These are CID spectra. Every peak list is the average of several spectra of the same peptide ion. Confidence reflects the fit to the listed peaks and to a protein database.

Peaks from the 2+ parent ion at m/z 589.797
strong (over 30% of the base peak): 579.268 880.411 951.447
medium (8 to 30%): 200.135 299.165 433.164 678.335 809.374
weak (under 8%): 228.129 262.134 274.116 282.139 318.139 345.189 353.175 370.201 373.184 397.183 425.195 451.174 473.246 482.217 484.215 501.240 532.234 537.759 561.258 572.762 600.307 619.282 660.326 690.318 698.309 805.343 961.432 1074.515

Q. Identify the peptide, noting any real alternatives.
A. {"NIAAMVPGYDK": "confident, 99%"}

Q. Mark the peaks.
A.
ion	m/z
y5	579.268
y9	951.447
y8	880.411
y6	678.335
y7	809.374
a2	200.135
internal-PGYD	433.164
b3	299.165
y5-H2O	561.258
b2	228.129
b4	370.201
y4	482.217
y3	425.195
b5	501.240
internal-AAM	274.116
internal-AAMV	373.184
b6	600.307
y2	262.134
internal-PGY	318.139
b3-NH3	282.139
b5-NH3	484.215
y6-H2O	660.326
b4-NH3	353.175
a5	473.246

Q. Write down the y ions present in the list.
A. y2, y3, y4, y5, y6, y7, y8 and y9.

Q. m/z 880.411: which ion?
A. m/z 880.411 is labelled y8, which refers to the last 8 residues (AMVPGYDK), charge 1+.

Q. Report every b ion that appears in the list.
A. b2, b3, b4, b5 and b6.